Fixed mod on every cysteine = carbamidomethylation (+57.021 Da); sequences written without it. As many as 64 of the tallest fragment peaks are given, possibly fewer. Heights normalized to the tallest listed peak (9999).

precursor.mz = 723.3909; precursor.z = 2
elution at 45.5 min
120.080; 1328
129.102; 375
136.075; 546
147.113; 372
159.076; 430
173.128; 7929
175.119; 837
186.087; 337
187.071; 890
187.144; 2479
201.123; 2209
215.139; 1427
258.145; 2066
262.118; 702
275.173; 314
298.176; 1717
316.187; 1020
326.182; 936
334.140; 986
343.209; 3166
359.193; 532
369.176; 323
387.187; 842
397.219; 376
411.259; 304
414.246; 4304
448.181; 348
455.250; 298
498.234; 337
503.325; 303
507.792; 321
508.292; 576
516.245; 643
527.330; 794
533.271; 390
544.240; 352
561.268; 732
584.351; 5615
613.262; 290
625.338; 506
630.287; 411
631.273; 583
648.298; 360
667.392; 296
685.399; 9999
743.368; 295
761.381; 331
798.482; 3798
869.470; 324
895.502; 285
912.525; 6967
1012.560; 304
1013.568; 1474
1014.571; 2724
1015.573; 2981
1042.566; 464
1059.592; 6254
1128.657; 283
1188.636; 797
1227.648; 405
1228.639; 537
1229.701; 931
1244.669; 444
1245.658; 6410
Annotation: 175.119 -> y1, 343.209 -> y3, 414.246 -> y4, 527.330 -> y5, 584.351 -> y6, 685.399 -> y7, 798.482 -> y8, 912.525 -> y9, 1059.592 -> y10, 1188.636 -> y11, 1245.658 -> y12, 201.123 -> b2, 258.145 -> b3, 387.187 -> b4, 648.298 -> b6, 761.381 -> b7, 326.182 -> y3-17, 397.219 -> y4-17, 667.392 -> y7-18, 895.502 -> y9-17, 1042.566 -> y10-17, 1227.648 -> y12-18, 1228.639 -> y12-17, 369.176 -> b4-18, 516.245 -> b5-18, 630.287 -> b6-18, 631.273 -> b6-17, 743.368 -> b7-18, 173.128 -> a2, 359.193 -> a4, 159.076 -> internal-TG, 187.071 -> internal-GQ(deam), 187.144 -> internal-LT-28, 215.139 -> internal-LT, 262.118 -> internal-FN, 334.140 -> internal-GQ(deam)F, 448.181 -> internal-GQ(deam)FN, 120.080 -> F immonium
Possible peptides:
1) SIGQ(deam)FNLTGIAPAR [99%]
Modifications: deamidation on Q4
Elemental formula: C64H104N18O20
Calculated monoisotopic mass: 1444.7674 Da
Precursor error: -0.1 ppm
Share of listed intensity explained: 81%
Cleavages seen: 11 of 13
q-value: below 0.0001
Source protein: Chaperone protein DnaK (dnaK, A0A2G8I9B2)
Protein positions: 448-461
Neutral mass: 1444.767 Da

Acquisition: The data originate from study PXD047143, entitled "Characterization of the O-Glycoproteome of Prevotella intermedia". The sample material stems from Prevotella intermedia ATCC 25611 = DSM 20706. Conditions of this sample: strain: ATCC 25611. The enzyme used for digestion was trypsin. Instrument | Orbitrap Fusion Lumos.